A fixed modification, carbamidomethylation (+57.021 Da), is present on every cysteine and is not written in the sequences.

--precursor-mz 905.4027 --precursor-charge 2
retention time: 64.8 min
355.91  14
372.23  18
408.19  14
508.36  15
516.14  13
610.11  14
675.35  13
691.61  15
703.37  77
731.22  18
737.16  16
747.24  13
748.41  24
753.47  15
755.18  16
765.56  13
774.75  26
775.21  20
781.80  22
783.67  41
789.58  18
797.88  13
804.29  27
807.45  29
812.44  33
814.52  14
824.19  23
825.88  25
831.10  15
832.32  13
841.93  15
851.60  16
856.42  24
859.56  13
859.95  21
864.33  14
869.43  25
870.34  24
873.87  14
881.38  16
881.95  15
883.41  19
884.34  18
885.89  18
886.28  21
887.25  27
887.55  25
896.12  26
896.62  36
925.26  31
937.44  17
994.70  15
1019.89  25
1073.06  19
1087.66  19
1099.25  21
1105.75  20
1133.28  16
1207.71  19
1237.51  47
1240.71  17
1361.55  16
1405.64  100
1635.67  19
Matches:
#1 VSFAPADAM[Oxidation]DADGAASAAR | probable, 90%
Modified residues: oxidation on M9; Monoisotopic mass: 1808.7999 Da; Error: -5.0 ppm; Intensity explained: 25%; Cleavages seen: 5 of 18; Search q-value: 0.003; Precursor neutral mass: 1808.791 Da; Stretches of unproven order: V1-S2, F3-A4, P5-A6, D7-D10, A11-A18
Annotated peaks:
m/z 703.37: y15++
m/z 731.22: a8
m/z 789.58: y9
m/z 812.44: y17++
m/z 896.62: precursor-H2O++
m/z 1237.51: y13
m/z 1405.64: y15
m/z 1635.67: b18

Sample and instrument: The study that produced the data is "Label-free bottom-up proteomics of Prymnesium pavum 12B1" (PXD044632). The sample originates from Prymnesium parvum. The proteins had been digested by trypsin. The peptide ions were fragmented by CID; the mass spectrometer was Orbitrap Fusion. Fragment tolerance: 0.5 m/z.